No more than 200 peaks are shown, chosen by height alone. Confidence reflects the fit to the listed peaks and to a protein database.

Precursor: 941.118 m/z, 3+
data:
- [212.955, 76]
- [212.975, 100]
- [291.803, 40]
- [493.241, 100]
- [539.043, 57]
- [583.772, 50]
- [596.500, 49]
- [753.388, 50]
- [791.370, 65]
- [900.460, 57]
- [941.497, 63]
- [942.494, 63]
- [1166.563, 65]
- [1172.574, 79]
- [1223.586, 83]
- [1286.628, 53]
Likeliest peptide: HTGPGILSM[+15.9949]ANAGPNTNGSQFFIC[+71.0371]TAK [0.90]
Calculated monoisotopic mass: 2820.3323 Da
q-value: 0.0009
Observed mass: 2820.332 Da
Order not fixed by the main ion series: H1-A12, P14-T16, G18-Q20, F22-I23, C24-K27
Marked peaks:
mz,ion
493.241,y4+
583.772,b12++
753.388,y6+
791.370,y14-NH3++
900.460,y7+
1166.563,b12+
1172.574,y10+
1223.586,b13+
1286.628,y11+

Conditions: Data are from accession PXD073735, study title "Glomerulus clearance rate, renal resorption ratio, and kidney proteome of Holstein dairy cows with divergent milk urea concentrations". The sample was taken from Bos taurus. Sample details: strain: German Holstein; material: kidney cortex and medulla; medium: total mixed ration, 15% crude protein. Digestion was done with trypsin. The experiment used Q Exactive HF as its mass spectrometer.